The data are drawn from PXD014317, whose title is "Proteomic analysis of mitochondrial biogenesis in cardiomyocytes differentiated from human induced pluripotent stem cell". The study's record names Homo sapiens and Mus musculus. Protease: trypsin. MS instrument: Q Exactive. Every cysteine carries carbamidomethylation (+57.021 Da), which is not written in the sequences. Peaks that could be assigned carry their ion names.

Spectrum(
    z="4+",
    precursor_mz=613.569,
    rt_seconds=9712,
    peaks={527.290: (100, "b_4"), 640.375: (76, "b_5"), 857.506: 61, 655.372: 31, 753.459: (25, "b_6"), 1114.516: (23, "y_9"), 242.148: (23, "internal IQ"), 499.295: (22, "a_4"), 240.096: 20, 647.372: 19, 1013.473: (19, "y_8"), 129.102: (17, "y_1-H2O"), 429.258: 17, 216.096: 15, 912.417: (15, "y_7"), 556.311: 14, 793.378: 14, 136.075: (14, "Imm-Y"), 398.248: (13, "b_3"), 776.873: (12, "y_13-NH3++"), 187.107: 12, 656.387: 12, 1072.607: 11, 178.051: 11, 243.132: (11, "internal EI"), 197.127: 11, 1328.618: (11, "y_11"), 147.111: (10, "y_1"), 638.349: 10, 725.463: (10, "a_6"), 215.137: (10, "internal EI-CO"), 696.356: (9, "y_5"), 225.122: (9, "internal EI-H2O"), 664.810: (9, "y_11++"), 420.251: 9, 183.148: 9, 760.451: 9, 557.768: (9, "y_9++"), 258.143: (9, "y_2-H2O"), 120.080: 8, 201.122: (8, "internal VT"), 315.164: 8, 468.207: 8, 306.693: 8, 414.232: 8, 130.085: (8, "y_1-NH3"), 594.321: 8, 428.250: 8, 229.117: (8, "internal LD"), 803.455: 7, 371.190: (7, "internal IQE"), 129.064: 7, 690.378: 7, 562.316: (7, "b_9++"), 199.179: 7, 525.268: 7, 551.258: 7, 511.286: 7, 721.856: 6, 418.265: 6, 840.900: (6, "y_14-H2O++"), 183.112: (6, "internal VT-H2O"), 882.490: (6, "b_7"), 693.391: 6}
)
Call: RIQEIIEQLDVTTSEYEKEK
Est. probability: 0.99
Formula: C106H175N27O39
Calculated mass: 2450.2540 Da
Bond coverage: 11 of 19
Protein match: 60 kDa heat shock protein, mitochondrial (HSPD1, P10809)
Protein positions: 370-389
Taxon: Homo sapiens
Order not shown by the fragments: R1-Q3, Q8-L9, D10-V11, S14-E15, Y16-E19